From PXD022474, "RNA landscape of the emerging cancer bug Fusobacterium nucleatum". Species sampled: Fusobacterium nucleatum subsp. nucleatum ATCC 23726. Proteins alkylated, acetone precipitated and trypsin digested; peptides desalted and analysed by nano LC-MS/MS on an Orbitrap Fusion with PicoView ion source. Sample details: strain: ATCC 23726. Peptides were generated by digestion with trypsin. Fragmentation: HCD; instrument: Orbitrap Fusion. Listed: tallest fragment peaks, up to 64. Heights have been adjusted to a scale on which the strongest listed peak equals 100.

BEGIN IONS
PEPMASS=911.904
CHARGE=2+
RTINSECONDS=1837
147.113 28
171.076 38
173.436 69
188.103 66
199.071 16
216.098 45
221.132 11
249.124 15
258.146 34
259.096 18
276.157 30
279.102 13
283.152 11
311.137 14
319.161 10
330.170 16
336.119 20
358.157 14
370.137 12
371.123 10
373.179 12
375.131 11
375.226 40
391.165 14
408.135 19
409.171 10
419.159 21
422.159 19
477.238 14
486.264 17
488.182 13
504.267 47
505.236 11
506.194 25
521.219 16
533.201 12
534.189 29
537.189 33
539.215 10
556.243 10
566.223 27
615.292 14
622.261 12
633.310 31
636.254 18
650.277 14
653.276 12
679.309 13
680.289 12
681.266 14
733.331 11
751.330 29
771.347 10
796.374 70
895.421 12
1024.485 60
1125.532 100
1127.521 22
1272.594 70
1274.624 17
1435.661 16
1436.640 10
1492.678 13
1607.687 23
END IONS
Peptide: NTDGYFTIDYEEVEK
Chance of being right: 0.99
Calculated monoisotopic mass: 1821.7945 Da
Intensity explained: 55%
Cleavages seen: 12 of 14
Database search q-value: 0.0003
Source protein: cysteine-S-conjugate beta-lyase (CJ209_04735, A0A2N6TKL6)
Location: 145-159
Taxon: Fusobacterium nucleatum
Measured neutral mass: 1821.793 Da
Peak assignments: 1125.532 y9 | 796.374 y6 | 1272.594 y10 | 188.103 a2 | 1024.485 y8 | 504.267 y4 | 216.098 b2 | 375.226 y3 | 258.146 y2-H2O | 633.310 y5 | 276.157 y2 | 534.189 b5-NH3 | 147.113 y1 | 336.119 int. DGY | 422.159 int. YEE | 1435.661 y11 | 199.071 b2-NH3 | 249.124 int. FT | 477.238 int. FTID | 311.137 int. YF | 615.292 y5-H2O | 1492.678 y12 | 370.137 b4-H2O | 533.201 b5-H2O | 371.123 b4-NH3